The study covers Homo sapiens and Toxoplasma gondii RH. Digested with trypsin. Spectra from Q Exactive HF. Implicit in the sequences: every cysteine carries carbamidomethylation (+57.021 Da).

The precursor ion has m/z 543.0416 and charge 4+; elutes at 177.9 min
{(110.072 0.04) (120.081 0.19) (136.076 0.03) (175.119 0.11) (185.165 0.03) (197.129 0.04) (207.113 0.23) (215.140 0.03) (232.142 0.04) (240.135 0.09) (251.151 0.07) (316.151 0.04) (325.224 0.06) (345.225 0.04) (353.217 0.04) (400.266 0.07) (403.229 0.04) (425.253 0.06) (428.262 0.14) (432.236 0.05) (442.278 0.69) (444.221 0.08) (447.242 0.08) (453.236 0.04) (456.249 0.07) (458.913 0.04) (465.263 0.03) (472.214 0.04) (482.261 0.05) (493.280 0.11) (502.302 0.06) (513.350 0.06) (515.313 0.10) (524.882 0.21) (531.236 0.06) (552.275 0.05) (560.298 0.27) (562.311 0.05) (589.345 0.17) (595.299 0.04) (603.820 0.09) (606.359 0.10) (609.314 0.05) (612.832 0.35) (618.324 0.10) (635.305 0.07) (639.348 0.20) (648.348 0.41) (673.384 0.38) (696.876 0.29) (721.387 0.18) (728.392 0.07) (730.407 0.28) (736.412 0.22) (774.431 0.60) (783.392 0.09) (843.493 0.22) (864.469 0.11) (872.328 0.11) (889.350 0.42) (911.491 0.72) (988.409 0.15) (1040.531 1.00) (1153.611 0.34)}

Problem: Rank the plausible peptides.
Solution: HLELLDKEQQAQFFPGLR (99%)

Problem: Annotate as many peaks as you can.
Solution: immonium H 110.072 | immonium F 120.081 | y_1+ 175.119 | b_2+ 251.151 | y_3+ 345.225 | b_7++ 425.253 | y_4+ 442.278 | b_4+ 493.280 | y_5+ 589.345 | b_5+ 606.359 | b_10-NH3++ 609.314 | b_6+ 721.387 | y_6+ 736.412 | y_7+ 864.469
Probable second peptide in the scan: SFPAAIEHTIQWAR/3 at m/z 542.95, with y_3+ 432.236 | y_4+ 560.298 | y_5+ 673.384 | y_6+ 774.431 | y_7+ 911.491 | y_8+ 1040.531 | y_9+ 1153.611